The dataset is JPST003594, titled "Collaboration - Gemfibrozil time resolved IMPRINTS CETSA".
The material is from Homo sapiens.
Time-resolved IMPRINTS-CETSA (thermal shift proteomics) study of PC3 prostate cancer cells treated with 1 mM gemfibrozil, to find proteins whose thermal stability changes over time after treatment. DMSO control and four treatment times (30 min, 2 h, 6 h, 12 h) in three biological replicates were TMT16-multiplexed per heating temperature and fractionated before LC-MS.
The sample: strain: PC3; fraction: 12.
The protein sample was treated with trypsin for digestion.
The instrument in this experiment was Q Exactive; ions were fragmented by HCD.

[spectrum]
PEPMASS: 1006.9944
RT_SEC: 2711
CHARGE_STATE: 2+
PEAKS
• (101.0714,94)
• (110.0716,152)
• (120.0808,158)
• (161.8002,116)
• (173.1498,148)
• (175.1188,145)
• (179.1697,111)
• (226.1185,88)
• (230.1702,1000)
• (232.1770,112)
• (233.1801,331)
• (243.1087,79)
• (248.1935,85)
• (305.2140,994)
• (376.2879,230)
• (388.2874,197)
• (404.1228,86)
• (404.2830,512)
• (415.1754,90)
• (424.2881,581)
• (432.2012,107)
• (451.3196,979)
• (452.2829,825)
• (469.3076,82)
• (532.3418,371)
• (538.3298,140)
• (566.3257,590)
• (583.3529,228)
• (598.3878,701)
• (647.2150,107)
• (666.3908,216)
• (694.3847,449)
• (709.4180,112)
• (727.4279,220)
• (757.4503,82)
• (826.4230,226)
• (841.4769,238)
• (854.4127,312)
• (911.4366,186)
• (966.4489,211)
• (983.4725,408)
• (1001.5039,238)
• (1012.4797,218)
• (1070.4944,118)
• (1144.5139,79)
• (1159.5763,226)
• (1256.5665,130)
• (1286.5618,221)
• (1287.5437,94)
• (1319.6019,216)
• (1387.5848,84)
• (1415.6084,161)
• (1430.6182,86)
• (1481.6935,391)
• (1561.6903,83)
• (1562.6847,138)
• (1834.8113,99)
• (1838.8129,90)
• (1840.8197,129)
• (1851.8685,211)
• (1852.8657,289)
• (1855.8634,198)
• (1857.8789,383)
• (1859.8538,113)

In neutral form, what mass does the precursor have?
The calculation (m/z − 1.00728) × 2 returns 2011.974 Da.

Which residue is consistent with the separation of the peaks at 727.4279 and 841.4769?
A gap of 114.0490 fits asparagine (N), residue mass 114.0429.

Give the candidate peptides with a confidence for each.
(tmtpro)-FNQC(cam)GTC(cam)NEFK(tmtpro) (0.99)

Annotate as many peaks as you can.
y1 = 451.32, y2 = 598.39, y3 = 727.43, y4 = 841.48, y5 = 1001.50, y7 = 1159.58, y8 = 1319.60, y10 = 1561.69, b1 = 452.28, b2 = 566.33, b3 = 694.38, b4 = 854.41, b5 = 911.44, b6 = 1012.48, b8 = 1286.56, b9 = 1415.61, b10 = 1562.68, y3-H2O = 709.42, y9-NH3 = 1430.62, a1 = 424.29, a2 = 538.33, a3 = 666.39, a4 = 826.42, internal NQ = 243.11, internal C(cam)NE = 404.12, immonium Q = 101.07, immonium F = 120.08, tag ion = 305.21